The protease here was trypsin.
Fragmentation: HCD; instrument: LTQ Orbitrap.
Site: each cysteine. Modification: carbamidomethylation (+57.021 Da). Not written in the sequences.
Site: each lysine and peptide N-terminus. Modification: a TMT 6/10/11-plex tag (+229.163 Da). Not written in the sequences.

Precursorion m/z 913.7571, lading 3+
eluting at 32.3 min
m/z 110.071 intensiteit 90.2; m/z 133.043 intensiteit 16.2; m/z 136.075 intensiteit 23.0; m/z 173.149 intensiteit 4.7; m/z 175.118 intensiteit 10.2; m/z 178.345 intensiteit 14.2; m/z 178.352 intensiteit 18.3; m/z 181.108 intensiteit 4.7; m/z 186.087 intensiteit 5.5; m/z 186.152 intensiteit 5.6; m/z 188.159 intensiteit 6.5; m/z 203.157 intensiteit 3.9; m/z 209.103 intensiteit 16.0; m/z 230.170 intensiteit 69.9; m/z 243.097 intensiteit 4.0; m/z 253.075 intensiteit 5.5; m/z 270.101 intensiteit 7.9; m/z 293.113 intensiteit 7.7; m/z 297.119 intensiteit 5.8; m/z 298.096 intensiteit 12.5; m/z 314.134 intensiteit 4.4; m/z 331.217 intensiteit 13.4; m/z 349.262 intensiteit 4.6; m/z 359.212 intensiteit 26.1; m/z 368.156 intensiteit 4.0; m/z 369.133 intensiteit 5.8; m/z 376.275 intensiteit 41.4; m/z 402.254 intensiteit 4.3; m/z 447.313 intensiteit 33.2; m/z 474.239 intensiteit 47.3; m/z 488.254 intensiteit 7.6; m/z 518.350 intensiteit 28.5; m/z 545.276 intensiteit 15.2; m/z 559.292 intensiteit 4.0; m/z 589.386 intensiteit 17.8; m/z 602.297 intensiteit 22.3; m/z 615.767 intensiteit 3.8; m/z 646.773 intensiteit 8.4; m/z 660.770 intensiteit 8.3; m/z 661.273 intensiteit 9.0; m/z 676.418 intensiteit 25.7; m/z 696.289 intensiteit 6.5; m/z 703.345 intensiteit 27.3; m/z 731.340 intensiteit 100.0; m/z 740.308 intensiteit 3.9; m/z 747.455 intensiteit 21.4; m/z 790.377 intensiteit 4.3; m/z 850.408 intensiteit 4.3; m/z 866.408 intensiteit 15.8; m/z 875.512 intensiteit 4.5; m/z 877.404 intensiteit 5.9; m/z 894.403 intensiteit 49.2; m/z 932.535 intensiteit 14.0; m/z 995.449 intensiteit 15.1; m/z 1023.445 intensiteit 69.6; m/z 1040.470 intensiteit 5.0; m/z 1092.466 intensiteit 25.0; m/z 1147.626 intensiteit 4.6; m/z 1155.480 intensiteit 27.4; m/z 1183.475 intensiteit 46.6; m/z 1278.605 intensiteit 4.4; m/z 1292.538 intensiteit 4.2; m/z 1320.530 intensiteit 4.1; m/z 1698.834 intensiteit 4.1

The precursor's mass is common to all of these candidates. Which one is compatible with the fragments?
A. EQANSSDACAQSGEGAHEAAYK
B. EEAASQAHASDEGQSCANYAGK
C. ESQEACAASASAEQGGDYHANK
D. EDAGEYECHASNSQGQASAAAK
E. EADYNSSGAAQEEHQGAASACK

Select D (EDAGEYECHASNSQGQASAAAK).

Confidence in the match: 99%
What each peak is:
| m/z | ion |
|---|---|
| 110.07 | imm H |
| 133.04 | imm C(cam) |
| 136.08 | imm Y |
| 181.11 | internal HA-CO |
| 186.09 | internal QG |
| 209.10 | internal HA |
| 230.17 | intact tag |
| 270.10 | internal CH-CO |
| 293.11 | internal EY |
| 298.10 | internal CH |
| 331.22 | a1 |
| 359.21 | b1 |
| 369.13 | internal CHA |
| 376.28 | y1 |
| 447.31 | y2 |
| 474.24 | b2 |
| 518.35 | y3 |
| 545.28 | b3 |
| 589.39 | y4 |
| 602.30 | b4 |
| 660.77 | b9++ |
| 661.27 | b9++ isotope |
| 676.42 | y5 |
| 696.29 | b10++ |
| 703.35 | a5 |
| 731.34 | b5 |
| 747.46 | y6 |
| 850.41 | y15-NH3++ |
| 866.41 | a6 |
| 875.51 | y7 |
| 894.40 | b6 |
| 932.54 | y8 |
| 995.45 | a7 |
| 1023.45 | b7 |
| 1147.63 | y10 |
| 1155.48 | a8 |
| 1183.48 | b8 |
| 1292.54 | a9 |
| 1320.53 | b9 |